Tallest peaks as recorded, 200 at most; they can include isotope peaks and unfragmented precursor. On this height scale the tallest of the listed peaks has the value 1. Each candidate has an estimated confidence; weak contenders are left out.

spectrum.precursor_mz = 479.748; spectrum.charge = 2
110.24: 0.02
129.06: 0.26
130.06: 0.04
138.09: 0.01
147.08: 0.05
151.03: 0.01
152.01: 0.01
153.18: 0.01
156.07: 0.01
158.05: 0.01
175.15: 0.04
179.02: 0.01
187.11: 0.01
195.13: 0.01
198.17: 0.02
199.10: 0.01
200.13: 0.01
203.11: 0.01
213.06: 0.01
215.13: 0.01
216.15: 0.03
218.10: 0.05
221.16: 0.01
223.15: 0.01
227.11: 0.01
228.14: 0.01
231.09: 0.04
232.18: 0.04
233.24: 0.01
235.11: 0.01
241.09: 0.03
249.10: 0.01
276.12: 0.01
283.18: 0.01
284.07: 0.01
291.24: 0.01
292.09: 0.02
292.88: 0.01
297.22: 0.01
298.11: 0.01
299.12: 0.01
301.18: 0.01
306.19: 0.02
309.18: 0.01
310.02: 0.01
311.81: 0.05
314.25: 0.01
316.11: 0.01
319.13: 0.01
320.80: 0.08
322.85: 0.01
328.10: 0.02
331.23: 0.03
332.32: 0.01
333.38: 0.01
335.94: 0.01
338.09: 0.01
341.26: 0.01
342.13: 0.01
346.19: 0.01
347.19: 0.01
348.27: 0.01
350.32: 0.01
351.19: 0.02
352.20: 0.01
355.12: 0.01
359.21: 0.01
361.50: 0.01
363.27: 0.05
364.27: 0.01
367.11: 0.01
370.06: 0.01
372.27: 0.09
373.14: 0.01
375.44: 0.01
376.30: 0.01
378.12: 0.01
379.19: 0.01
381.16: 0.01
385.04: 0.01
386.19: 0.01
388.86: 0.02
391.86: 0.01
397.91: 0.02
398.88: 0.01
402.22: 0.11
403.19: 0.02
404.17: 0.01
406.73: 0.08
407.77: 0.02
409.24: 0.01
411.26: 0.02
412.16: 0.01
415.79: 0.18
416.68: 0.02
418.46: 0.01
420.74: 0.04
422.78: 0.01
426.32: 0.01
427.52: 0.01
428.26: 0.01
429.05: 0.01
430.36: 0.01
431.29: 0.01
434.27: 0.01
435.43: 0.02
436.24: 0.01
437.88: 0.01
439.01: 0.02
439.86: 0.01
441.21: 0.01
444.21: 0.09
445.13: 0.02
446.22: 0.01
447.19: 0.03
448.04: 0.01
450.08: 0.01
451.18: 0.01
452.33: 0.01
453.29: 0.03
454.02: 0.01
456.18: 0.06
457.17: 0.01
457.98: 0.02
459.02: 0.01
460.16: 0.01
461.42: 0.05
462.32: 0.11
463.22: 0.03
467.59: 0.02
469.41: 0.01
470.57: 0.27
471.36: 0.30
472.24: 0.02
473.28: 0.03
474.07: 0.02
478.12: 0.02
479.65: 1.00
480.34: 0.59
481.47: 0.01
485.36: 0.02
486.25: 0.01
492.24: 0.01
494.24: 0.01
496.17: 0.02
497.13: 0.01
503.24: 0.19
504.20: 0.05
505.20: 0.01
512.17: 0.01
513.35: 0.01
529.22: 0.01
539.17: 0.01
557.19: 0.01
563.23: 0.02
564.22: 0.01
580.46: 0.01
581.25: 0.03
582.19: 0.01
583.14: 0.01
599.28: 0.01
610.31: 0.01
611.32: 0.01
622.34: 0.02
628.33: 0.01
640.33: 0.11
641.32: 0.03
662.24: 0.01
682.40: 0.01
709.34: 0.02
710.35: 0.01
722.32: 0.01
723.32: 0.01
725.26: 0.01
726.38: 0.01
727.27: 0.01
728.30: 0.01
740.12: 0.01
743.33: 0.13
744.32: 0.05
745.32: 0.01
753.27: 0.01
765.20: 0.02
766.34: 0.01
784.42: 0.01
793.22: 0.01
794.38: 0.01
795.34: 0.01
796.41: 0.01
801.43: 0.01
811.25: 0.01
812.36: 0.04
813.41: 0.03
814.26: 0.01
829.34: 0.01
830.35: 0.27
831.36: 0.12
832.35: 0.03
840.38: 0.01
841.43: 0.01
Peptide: KSCHTAVGR (high, 99%)
Calculated monoisotopic mass: 957.4814 Da
Share of listed intensity explained: 29%
Backbone bonds with an ion: 7 of 8
From protein: Serotransferrin (TF, P02787)
Order not shown by the fragments: V7-G8
Marked peaks: 175.15 -> y1+; 216.15 -> b2+; 319.13 -> b3+; 320.80 -> y6++; 331.23 -> y3+; 372.27 -> y7++; 402.22 -> y4+; 403.19 -> y4+ M+1; 415.79 -> y8++; 456.18 -> b4+; 457.17 -> b4+ M+1; 470.57 -> parent-H2O++; 503.24 -> y5+; 504.20 -> y5+ M+1; 557.19 -> b5+; 640.33 -> y6+; 641.32 -> y6+ M+1; 709.34 -> b7-H2O+; 710.35 -> b7-H2O+ M+1; 743.33 -> y7+; 744.32 -> y7+ M+1; 812.36 -> y8-H2O+; 830.35 -> y8+; 831.36 -> y8+ M+1

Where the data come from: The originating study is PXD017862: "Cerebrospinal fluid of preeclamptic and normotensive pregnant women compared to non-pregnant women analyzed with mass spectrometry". Sample organism: Homo sapiens. The study asks whether pregnancy-related proteins in cerebrospinal fluid are associated with preeclampsia. CSF collected at spinal anesthesia from preeclamptic women, normotensive pregnant women and non-pregnant women was compared by label-free proteomics. CSF (1 mL) taken before anesthetic administration, centrifuged within one hour, stored at -80 °C; label-free LC-MS/MS on an Orbitrap Fusion Lumos. The sample was digested using trypsin. The spectra come from Orbitrap Fusion Lumos, and fragmentation was by HCD. Fragment tolerance: 0.5 m/z.